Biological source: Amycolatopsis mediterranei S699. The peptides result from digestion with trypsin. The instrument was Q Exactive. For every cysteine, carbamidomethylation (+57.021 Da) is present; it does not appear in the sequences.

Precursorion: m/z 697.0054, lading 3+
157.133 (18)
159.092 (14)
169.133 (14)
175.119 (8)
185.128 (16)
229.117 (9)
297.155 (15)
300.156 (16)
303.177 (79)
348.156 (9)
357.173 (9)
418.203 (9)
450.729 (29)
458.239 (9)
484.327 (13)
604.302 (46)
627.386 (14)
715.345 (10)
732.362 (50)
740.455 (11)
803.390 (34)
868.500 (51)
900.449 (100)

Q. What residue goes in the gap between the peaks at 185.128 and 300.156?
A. The step is 115.028; aspartate (D) has residue mass 115.027 and matches it.

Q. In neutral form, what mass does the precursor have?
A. 2087.994 Da, i.e. (m/z − 1.00728) × 3.

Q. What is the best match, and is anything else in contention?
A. {"ALDWFAELDQPAQSVDQR": "99%"}

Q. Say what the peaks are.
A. {"a2": 157.133, "Imm-W": 159.092, "y1": 175.119, "b2": 185.128, "int. LD": 229.117, "int. QPA": 297.155, "b3": 300.156, "y2": 303.177, "int. FAE": 348.156, "y3": 418.203, "y8++": 450.729, "y5": 604.302, "y6": 732.362, "y7": 803.390, "y8": 900.449}

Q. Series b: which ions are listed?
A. b2 and b3.

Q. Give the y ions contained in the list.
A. y1, y2, y3, y5, y6, y7 and y8.

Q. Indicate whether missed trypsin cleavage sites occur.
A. Missed cleavages: none.

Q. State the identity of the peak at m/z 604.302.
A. The ion at m/z 604.302 is y5, corresponding to the last 5 residues (SVDQR), charge 1+.